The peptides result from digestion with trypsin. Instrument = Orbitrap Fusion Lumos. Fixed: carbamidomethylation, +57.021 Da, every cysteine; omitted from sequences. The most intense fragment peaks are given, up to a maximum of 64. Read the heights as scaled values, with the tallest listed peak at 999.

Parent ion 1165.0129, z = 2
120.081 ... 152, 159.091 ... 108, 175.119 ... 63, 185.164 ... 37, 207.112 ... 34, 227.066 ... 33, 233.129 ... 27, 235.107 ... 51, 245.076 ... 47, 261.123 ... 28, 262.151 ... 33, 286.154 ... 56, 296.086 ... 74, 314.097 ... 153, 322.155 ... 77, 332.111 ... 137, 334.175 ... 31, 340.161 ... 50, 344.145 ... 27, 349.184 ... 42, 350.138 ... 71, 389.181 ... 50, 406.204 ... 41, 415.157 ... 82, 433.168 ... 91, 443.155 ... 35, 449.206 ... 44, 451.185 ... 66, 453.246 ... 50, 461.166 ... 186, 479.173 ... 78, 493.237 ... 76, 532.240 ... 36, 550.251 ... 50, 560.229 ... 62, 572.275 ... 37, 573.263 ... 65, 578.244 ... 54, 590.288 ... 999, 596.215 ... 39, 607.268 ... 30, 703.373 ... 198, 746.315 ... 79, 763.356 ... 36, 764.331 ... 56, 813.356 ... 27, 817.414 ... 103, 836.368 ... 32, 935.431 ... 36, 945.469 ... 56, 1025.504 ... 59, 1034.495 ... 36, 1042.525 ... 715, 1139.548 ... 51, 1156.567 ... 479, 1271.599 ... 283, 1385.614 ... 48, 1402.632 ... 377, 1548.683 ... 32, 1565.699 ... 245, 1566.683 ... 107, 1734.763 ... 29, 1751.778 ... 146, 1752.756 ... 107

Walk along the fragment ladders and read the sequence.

Precursor m/z 1165.0129 at 2+ works out to 2328.011 Da neutral mass.

y ions, from the C-terminus, starting at water plus a proton (19.018):
y1 175.119: +156.101 = R
y2 262.151: +87.032 = S
y3 349.184: +87.033 = S
y4 406.204: +57.020 = G
y5 493.237: +87.033 = S
y6 590.288: +97.051 = P
y7 703.373: +113.085 = L/I
y8 817.414: +114.041 = N
y9 945.469: +128.055 = Q
y10 1042.525: +97.056 = P
y11 1156.567: +114.042 = N
y12 1271.599: +115.032 = D
y13 1402.632: +131.033 = M
y14 1565.699: +163.067 = Y
y15 1751.778: +186.079 = W
MH+ exceeds the last y ion by 577.24, corresponding to a gap that this step does not resolve

From the N-terminus, the b series, with one proton (1.007) as its origin:
b2 245.076: +244.069 = a gap that may be D + E, or M(+15.99) + P (this step gives no order)
b3 332.111: +87.035 = S
b4 479.173: +147.062 = F
b5 578.244: +99.071 = V
b6 764.331: +186.087 = W

These steps get as far as {244.069}SFVWYMDNPQNLPSGSSR, leaving the gaps open. Read L as L or I.

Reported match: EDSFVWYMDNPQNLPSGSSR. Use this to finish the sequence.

244.069 = ED (calculated 244.070)
Total: 2328.012 Da calculated, 2328.011 Da from the precursor.

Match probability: 99%
Identified fragments: 175.119 is y1, 262.151 is y2, 349.184 is y3, 406.204 is y4, 493.237 is y5, 590.288 is y6, 703.373 is y7, 817.414 is y8, 945.469 is y9, 1042.525 is y10, 1156.567 is y11, 1271.599 is y12, 1402.632 is y13, 1565.699 is y14, 1751.778 is y15, 245.076 is b2, 332.111 is b3, 479.173 is b4, 578.244 is b5, 764.331 is b6, 389.181 is y4-NH3, 572.275 is y6-H2O, 573.263 is y6-NH3, 1025.504 is y10-NH3, 1139.548 is y11-NH3, 1385.614 is y13-NH3, 1548.683 is y14-NH3, 1734.763 is y15-NH3, 227.066 is b2-H2O, 314.097 is b3-H2O, 461.166 is b4-H2O, 560.229 is b5-H2O, 746.315 is b6-H2O, 451.185 is a4, 550.251 is a5, 207.112 is internal-SF-CO, 235.107 is internal-SF, 286.154 is internal-VW, 334.175 is internal-SFV, 340.161 is internal-NPQ, 449.206 is internal-DSFV, 453.246 is internal-PQNL, 596.215 is internal-WYMD, 120.081 is imm. F, 159.091 is imm. W